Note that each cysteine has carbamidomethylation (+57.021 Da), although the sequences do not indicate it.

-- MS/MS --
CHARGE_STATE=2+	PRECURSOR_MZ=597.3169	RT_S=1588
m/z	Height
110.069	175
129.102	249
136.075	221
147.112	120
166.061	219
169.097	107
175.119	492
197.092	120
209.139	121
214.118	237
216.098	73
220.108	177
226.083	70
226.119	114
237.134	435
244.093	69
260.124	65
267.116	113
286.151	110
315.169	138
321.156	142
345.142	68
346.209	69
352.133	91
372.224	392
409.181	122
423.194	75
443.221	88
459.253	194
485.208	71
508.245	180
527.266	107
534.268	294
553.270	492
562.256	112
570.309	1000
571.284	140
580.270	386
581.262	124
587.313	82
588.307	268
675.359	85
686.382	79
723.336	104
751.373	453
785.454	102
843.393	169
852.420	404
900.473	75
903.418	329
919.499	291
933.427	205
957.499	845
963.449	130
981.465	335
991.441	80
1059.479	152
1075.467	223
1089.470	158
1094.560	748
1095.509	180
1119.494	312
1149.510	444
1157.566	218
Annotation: y9 957.499, y10 1094.560, b2 237.134, y3 372.224, prec-H2O++ 588.307, y1-H2O 129.102, y4 459.253, b5 508.245, immonium H 110.069, b4 409.181, a2 209.139, y1 147.112, y7 785.454, y5 587.313, y6 686.382, y8 900.473
First choice: VHGDVVQSPQK (prob. 99%)
Mods: none | Elemental formula: C51H84N16O17 | Calculated mass: 1192.6200 Da | Precursor error: -0.7 ppm | Explained intensity: 30% | Bond coverage: 9 of 10 | Order not fixed by the main ion series: P9-Q10

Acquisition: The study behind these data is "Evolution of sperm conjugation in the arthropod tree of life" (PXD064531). Sample conditions: organism: Cuerna striata; material: spermatostyles (pooled from several males); extract: SDS-PAGE gel slice, in-gel tryptic digest; fraction: gel slice 2. Peptides were generated by digestion with trypsin. Instrument | Orbitrap Fusion Lumos.